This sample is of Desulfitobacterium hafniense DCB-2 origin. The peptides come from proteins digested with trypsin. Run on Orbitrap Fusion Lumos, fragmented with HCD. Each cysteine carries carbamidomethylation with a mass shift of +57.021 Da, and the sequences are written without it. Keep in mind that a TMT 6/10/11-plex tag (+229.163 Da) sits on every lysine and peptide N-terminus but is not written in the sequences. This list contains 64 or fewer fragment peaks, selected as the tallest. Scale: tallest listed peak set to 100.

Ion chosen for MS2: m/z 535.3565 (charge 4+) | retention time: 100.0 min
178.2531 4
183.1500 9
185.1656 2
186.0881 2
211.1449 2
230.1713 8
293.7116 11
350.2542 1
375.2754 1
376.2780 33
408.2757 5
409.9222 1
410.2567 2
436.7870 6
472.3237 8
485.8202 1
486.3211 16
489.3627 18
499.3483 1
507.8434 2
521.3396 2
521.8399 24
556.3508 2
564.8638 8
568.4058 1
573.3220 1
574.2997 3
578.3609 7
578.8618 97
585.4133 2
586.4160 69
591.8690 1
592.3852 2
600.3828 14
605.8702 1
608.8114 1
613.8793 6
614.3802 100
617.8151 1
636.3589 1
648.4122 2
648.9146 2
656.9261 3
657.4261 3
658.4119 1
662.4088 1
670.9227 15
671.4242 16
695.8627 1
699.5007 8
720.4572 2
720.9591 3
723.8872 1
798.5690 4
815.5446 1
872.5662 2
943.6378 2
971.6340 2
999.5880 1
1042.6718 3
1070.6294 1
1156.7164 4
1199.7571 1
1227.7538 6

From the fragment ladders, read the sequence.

The precursor has m/z 535.3565 and charge 4+, which gives a neutral mass of 2137.397 Da.

y series, read from the C-terminus, beginning at water plus a proton (19.018):
y1 376.2780: +357.2602 = K(+229.16)
y2 489.3627: +113.0847 = L/I
y3 586.4160: +97.0533 = P
y4 699.5007: +113.0847 = L/I
y5 798.5690: +99.0683 = V
Last y ion to whole peptide (MH+): 1339.84 = a stretch of undetermined residues

Stepping through the b ions from the N-terminus, beginning from a proton (1.007):
b? 815.5446: +814.5373 = a stretch of undetermined residues
b? 872.5662: +57.0216 = G
b? 971.6340: +99.0678 = V
b? 1042.6718: +71.0378 = A
b? 1156.7164: +114.0446 = N
b? 1227.7538: +71.0374 = A

From b 1227.7538, y 798.5690 and the neutral mass: 113.09 = L/I

What the steps support is {814.5373}GVANALVLPLK; they leave the rest open. Read L as L or I.

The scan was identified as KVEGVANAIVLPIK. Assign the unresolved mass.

814.5373: (+229.16)-K(+229.16)VE, 814.532 by calculation
The whole peptide comes to 2137.381 Da, against 2137.397 measured.

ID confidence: 0.99
Peak annotations: 183.1500 internal LP-28; 186.0881 internal AN; 211.1449 internal LP; 230.1713 cleaved tag; 293.7116 y(3)^2+; 350.2542 y(4)^2+; 376.2780 y(1); 408.2757 b(3)^2+; 436.7870 b(4)^2+; 486.3211 b(5)^2+; 489.3627 y(2); 521.8399 b(6)^2+; 568.4058 y(3)-18; 578.8618 b(7)^2+; 586.4160 y(3); 605.8702 b(8)-17^2+; 614.3802 b(8)^2+; 662.4088 b(9)-17^2+; 670.9227 b(9)^2+; 671.4242 b(9)^2+ iso1; 699.5007 y(4); 720.4572 b(10)^2+; 720.9591 b(10)^2+ iso1; 798.5690 y(5); 815.5446 b(3); 872.5662 b(4); 943.6378 a(5); 971.6340 b(5); 1042.6718 b(6); 1156.7164 b(7); 1199.7571 a(8); 1227.7538 b(8)